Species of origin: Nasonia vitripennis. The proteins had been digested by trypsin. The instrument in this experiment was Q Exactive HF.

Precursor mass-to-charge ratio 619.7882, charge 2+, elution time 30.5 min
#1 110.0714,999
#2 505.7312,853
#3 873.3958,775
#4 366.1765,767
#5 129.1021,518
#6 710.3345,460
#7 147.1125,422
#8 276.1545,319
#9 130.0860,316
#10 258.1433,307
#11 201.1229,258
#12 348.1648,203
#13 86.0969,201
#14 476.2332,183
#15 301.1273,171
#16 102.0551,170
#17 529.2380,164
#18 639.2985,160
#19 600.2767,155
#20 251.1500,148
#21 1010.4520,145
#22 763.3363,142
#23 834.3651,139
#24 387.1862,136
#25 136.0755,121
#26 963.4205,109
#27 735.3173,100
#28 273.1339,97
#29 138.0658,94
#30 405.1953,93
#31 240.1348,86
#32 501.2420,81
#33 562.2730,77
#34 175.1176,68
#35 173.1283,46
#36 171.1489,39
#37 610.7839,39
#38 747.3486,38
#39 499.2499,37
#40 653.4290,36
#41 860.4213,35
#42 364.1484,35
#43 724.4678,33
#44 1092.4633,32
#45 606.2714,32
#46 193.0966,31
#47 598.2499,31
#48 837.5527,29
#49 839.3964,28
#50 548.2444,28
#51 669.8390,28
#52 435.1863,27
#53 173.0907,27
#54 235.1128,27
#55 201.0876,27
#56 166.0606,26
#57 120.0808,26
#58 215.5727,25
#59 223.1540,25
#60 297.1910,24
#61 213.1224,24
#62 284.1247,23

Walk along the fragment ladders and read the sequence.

A precursor at m/z 619.7882 with charge 2+ means a neutral mass of 1237.562 Da.

y ions in order from the C-terminus, measured from water plus a proton (19.018):
y1 147.1125: +128.0947 = K
y2 276.1545: +129.0420 = E
y3 405.1953: +129.0408 = E
y4 476.2332: +71.0379 = A
y5 639.2985: +163.0653 = Y
y6 710.3345: +71.0360 = A
y7 873.3958: +163.0613 = Y
y8 1010.4520: +137.0562 = H
Gap between the last y ion and the whole peptide (MH+): 228.12 = possibly D + L/I, or E + V (order not shown)

The b series goes from the N-terminus, and its starting value is a proton (1.007):
b(n) 366.1765: +365.1692 = a stretch of undetermined residues
b(n) 529.2380: +163.0615 = Y
b(n) 600.2767: +71.0387 = A
b(n) 763.3363: +163.0596 = Y
b(n) 963.4205: +200.0842 = possibly A + E (order not shown)
b(n) 1092.4633: +129.0428 = E
What remains between the final b ion and the whole peptide (MH+, less water)? 128.10 = K

Reading, N- to C-terminus: [228.12]HYAYAEEK (unresolved stretches are given as masses).

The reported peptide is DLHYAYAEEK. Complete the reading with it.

Gap 228.12 -> DL (228.111)
Its calculated mass is 1237.562 Da, and the precursor gives 1237.562.

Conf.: 0.99
Annotated peaks: immonium L/I (86.0969) | immonium E (102.0551) | immonium H (110.0714) | y1-H2O+ (129.1021) | y1-NH3+ (130.0860) | immonium Y (136.0755) | y1+ (147.1125) | internal AE-CO (173.0907) | internal AE (201.0876) | a2+ (201.1229) | internal LH-CO (223.1540) | internal LH (251.1500) | y2-H2O+ (258.1433) | internal HY-CO (273.1339) | y2+ (276.1545) | internal HY (301.1273) | b3-H2O+ (348.1648) | internal YAE (364.1484) | b3+ (366.1765) | y3-H2O+ (387.1862) | y3+ (405.1953) | internal AYAE (435.1863) | y4+ (476.2332) | a4+ (501.2420) | y8++ (505.7312) | b4+ (529.2380) | y9++ (562.2730) | b5+ (600.2767) | precursor-H2O++ (610.7839) | y5+ (639.2985) | y6+ (710.3345) | b6+ (763.3363) | y7+ (873.3958) | b8+ (963.4205) | y8+ (1010.4520) | b9+ (1092.4633)